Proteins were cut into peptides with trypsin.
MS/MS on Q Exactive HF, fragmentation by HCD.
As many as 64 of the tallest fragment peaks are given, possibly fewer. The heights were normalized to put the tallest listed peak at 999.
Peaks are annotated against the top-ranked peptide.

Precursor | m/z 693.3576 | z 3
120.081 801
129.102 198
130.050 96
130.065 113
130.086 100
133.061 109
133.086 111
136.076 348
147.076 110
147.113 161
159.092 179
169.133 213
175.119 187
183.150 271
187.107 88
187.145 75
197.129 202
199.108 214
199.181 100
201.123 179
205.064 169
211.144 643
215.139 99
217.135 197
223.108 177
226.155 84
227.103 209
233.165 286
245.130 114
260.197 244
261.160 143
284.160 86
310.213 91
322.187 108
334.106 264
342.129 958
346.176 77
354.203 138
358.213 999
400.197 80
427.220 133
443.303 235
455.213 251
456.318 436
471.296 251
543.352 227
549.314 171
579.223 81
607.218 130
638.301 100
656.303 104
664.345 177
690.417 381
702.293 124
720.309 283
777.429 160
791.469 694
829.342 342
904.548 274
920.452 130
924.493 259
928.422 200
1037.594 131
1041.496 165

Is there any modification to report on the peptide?
Yes, it is modified: oxidation on M1.

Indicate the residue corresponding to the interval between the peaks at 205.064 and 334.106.
The gap amounts to 129.042; the matching residue is glutamate (E) at residue mass 129.043.

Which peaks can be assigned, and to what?
imm. F (120.081); y1-H2O (129.102); y1-NH3 (130.086); y1 (147.113); imm. W (159.092); b2 (205.064); y2 (260.197); int SPV (284.160); int PVL (310.213); b3 (334.106); int PED (342.129); int IPED (455.213); y4 (456.318); y5 (543.352); a5 (579.223); b5 (607.218); b6-CH4SO (656.303); y6 (690.417); b6-H2O (702.293); b6 (720.309); y7 (791.469); y8 (904.548)

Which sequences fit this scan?
M(ox)GESWIPEDLLTFSPVLK (firm)

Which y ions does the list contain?
y1, y2, y4, y5, y6, y7 and y8.

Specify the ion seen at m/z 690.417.
Identity of m/z 690.417: y6 - the last 6 residues (FSPVLK), charge 1+.

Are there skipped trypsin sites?
Missed sites: 0.

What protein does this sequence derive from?
Heme A synthase COX15 (Cox15, Q8BJ03), residues 299 to 316.